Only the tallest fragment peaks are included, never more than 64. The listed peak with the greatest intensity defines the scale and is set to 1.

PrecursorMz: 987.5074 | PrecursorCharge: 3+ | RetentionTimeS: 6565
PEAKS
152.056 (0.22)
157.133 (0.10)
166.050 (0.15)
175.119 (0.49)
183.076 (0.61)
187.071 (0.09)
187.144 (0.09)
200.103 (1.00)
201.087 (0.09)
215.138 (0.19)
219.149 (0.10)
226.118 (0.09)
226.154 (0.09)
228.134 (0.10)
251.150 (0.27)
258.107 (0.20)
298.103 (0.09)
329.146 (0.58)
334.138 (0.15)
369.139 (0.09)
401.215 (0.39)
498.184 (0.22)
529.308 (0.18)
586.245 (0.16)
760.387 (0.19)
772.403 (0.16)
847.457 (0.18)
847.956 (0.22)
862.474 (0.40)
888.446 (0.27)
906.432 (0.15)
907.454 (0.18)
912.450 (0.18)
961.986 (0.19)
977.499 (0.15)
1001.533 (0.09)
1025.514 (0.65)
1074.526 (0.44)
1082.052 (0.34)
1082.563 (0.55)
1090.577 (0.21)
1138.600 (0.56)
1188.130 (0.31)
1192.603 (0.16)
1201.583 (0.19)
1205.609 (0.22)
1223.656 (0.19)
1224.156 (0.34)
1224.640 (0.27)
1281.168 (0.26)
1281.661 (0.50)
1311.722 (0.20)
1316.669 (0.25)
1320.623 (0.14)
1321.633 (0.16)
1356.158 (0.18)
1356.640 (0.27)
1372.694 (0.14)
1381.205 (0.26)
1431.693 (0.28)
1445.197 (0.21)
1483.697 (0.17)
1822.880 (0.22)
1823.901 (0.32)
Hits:
1. AQEADAVLLGAVGGPKYDDLDFSVKPER - almost certain, 99%
Calculated mass: 2959.4927 Da | Protein: 3-isopropylmalate dehydrogenase (leuB, Q5LWZ5) | Location: 64-91 | Species: Ruegeria pomeroyi | Observed mass: 2959.500 Da | Order taken from the database: A1-Q2, V7-L8, G10-V12, G13-K16, F22-V24, P26-E27
Interpreted peaks:
m/z 175.119: y1
m/z 183.076: b2-17
m/z 187.071: internal AD
m/z 200.103: b2
m/z 201.087: internal EA
m/z 226.154: internal PK
m/z 228.134: internal GAV
m/z 258.107: internal QE
m/z 329.146: b3
m/z 401.215: y3
m/z 498.184: b5-17
m/z 529.308: y4
m/z 586.245: b6
m/z 862.474: y7
m/z 977.499: y8
m/z 1025.514: y19(2+)
m/z 1082.052: y20(2+)
m/z 1082.563: y20(2+) iso1
m/z 1090.577: y9
m/z 1138.600: b12
m/z 1188.130: y22(2+)
m/z 1205.609: y10
m/z 1223.656: y23(2+)
m/z 1224.156: y23(2+) iso1
m/z 1281.168: y24(2+)
m/z 1281.661: y24(2+) iso1
m/z 1316.669: y25(2+)
m/z 1320.623: y11
m/z 1321.633: y11 iso1
m/z 1372.694: y26-17(2+)
m/z 1381.205: y26(2+)
m/z 1483.697: y12
m/z 1822.880: y16

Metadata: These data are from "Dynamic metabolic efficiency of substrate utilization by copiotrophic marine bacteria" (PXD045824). The study covers Alteromonas macleodii and Ruegeria pomeroyi DSS-3. Conditions of this sample: strain: DSS-3; material: cells; medium: glucose + acetate. Protein digestion was performed with trypsin. These spectra were measured on Orbitrap Fusion.